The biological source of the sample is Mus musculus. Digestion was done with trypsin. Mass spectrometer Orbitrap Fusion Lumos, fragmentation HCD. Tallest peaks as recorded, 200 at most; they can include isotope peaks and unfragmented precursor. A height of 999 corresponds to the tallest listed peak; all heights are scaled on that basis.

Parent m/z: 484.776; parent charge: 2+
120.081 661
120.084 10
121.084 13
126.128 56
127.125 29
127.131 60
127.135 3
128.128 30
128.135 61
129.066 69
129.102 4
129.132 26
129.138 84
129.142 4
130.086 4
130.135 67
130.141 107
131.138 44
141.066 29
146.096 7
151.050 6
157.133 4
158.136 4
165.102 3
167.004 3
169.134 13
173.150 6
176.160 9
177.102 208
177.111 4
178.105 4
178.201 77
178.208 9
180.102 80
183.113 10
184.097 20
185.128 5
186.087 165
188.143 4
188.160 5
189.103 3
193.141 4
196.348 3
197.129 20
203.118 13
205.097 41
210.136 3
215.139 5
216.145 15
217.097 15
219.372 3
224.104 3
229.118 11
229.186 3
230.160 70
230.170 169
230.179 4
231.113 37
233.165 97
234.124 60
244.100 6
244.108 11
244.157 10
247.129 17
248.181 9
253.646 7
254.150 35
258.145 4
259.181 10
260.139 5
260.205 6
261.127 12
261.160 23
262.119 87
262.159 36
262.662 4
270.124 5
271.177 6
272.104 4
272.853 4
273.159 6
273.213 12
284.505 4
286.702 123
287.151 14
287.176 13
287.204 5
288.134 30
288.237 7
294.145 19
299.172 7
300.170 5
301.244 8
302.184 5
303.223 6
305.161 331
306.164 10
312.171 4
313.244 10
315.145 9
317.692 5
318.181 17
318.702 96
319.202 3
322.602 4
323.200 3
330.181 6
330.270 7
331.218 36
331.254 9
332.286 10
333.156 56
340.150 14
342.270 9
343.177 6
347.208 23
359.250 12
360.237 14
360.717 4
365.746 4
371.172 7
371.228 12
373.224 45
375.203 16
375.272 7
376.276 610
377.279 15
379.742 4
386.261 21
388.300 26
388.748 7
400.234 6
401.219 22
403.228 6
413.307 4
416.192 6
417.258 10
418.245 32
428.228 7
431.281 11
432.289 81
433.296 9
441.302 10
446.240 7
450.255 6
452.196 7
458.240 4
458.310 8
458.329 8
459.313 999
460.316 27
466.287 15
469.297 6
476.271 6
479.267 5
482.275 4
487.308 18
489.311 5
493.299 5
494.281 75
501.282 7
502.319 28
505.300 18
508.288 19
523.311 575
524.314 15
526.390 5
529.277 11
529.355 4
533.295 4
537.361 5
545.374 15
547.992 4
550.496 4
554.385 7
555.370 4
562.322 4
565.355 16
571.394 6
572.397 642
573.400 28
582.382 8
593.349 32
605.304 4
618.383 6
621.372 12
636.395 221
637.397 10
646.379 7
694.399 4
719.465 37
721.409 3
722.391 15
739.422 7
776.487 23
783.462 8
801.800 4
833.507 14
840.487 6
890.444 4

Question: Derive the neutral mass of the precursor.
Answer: 967.537 Da [(m/z − 1.00728) × 2].

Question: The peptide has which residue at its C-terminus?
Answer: The residue is lysine (K).

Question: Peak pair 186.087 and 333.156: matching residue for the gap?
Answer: Observed 147.069, residue mass 147.068, matched to phenylalanine (F).

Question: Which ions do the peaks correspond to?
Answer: 376.28 (y1), 523.31 (y2), 636.40 (y3), 783.46 (y4), 840.49 (y5), 186.09 (b3), 333.16 (b4), 446.24 (b5), 359.25 (y1-NH3), 459.31 (y2-CH4SO), 505.30 (y2-H2O), 572.40 (y3-CH4SO), 618.38 (y3-H2O), 719.47 (y4-CH4SO), 776.49 (y5-CH4SO), 833.51 (y6-CH4SO), 315.15 (b4-H2O), 428.23 (b5-H2O), 529.28 (b6-CH4SO), 305.16 (a4), 418.25 (a5), 262.12 (internal GGF), 318.18 (internal GFL), 375.20 (internal GGFL), 120.08 (imm F), 230.17 (cleaved tag), 126.13 (reporter), 127.13 (reporter), 127.13 (reporter), 127.14 (reporter), 128.13 (reporter), 128.14 (reporter), 129.13 (reporter), 129.14 (reporter), 129.14 (reporter), 130.14 (reporter), 130.14 (reporter), 131.14 (reporter), 121.08 (imm F M+1), 306.16 (a4 M+1), 377.28 (y1 M+1), 460.32 (y2-CH4SO M+1), 524.31 (y2 M+1), 573.40 (y3-CH4SO M+1), 637.40 (y3 M+1)

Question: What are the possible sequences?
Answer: AGGFLM[Oxidation]K[TMT6plex] [very likely]

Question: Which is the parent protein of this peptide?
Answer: Phosphoglycerate kinase 1 (Pgk1, P09411), residues 185 to 191.

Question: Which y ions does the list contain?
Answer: y1, y2, y3, y4 and y5.